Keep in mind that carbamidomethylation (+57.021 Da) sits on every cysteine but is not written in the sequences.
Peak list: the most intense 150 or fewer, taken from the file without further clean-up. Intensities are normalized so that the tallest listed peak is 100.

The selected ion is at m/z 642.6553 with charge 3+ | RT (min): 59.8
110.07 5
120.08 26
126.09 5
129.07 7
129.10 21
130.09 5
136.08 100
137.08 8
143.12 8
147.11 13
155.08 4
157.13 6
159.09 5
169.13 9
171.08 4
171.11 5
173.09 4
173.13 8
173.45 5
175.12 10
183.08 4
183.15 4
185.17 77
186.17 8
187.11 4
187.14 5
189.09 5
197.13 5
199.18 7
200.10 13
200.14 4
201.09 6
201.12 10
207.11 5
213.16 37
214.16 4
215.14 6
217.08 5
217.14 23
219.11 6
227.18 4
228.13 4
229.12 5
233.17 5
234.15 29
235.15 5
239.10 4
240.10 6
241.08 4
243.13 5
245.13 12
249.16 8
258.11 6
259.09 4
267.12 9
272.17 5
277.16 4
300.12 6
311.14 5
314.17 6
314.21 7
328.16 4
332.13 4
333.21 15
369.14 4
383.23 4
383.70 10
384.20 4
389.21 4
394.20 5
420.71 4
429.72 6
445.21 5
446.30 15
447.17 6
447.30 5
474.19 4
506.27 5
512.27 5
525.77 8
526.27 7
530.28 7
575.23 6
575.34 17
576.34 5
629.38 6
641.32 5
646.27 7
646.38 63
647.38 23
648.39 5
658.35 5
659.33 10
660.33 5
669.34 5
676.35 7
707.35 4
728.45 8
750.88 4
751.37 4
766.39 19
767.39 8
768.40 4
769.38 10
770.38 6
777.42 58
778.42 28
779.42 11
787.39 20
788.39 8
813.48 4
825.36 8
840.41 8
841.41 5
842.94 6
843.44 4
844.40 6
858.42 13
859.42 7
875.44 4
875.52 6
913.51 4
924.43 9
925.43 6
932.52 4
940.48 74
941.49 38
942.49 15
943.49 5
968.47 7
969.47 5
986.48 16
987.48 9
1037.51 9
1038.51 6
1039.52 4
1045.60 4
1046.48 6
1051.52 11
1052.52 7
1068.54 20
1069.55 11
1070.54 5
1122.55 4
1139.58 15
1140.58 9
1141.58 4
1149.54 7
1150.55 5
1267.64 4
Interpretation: VLTSEEQAQYMAELVSK
Match probability: 99%
Elemental formula: C83H136N20O30S
Calculated monoisotopic mass: 1924.9452 Da
Precursor error: -0.6 ppm
Matched intensity: 70%
Bonds covered: 14 of 16
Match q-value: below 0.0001
Peak assignments: 129.10 is y1-H2O, 130.09 is y1-NH3, 136.08 is imm. Y, 137.08 is imm. Y isotope, 147.11 is y1, 171.08 is int TS-H2O, 173.09 is int AE-CO, 183.08 is int AE-H2O, 185.17 is a2, 186.17 is a2 isotope, 187.11 is int VS, 189.09 is int TS, 200.10 is int QA, 201.09 is int AE, 213.16 is b2, 214.16 is b2 isotope, 215.14 is y4-NH3++, 217.08 is int SE, 234.15 is y2, 235.15 is y2 isotope, 240.10 is int EQ-H2O, 241.08 is int EE-H2O, 243.13 is int EL, 258.11 is int EQ, 259.09 is int EE, 314.17 is int AEL, 314.21 is b3, 328.16 is int QAQ, 332.13 is int MAE, 333.21 is y3, 383.23 is b4-H2O, 389.21 is y7++, 445.21 is int MAEL, 446.30 is y4, 447.17 is int TSEE, 447.30 is y4 isotope, 474.19 is int SEEQ, 512.27 is b5-H2O, 525.77 is y9-H2O++, 526.27 is y9-H2O++ isotope, 530.28 is b5, 575.34 is y5, 576.34 is y5 isotope, 646.38 is y6, 647.38 is y6 isotope, 648.39 is y6 2nd isotope, 659.33 is b6, 660.33 is b6 isotope, 769.38 is b7-H2O, 770.38 is b7-H2O isotope, 777.42 is y7, 778.42 is y7 isotope, 779.42 is y7 2nd isotope, 787.39 is b7, 788.39 is b7 isotope, 840.41 is b8-H2O, 841.41 is b8-H2O isotope, 858.42 is b8, 859.42 is b8 isotope, 940.48 is y8, 941.49 is y8 isotope, 942.49 is y8 2nd isotope, 943.49 is y8 3rd isotope, 968.47 is b9-H2O, 969.47 is b9-H2O isotope, 986.48 is b9, 987.48 is b9 isotope, 1051.52 is y9-NH3, 1052.52 is y9-NH3 isotope, 1068.54 is y9, 1069.55 is y9 isotope, 1070.54 is y9 2nd isotope, 1122.55 is y10-NH3, 1139.58 is y10, 1140.58 is y10 isotope, 1141.58 is y10 2nd isotope, 1149.54 is b10, 1150.55 is b10 isotope, 1267.64 is y11

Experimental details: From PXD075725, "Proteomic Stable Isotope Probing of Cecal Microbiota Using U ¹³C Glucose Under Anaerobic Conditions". Conditions of this sample: organism: mouse cecal microbiota; treatment: 100% U-13C glucose labelling; medium: deoxygenated M9 medium with 0.3 g/L sodium thioglycolate; setting: anaerobic incubation. The peptides result from digestion with trypsin. Precursors were fragmented using HCD; instrument: Orbitrap Fusion Lumos.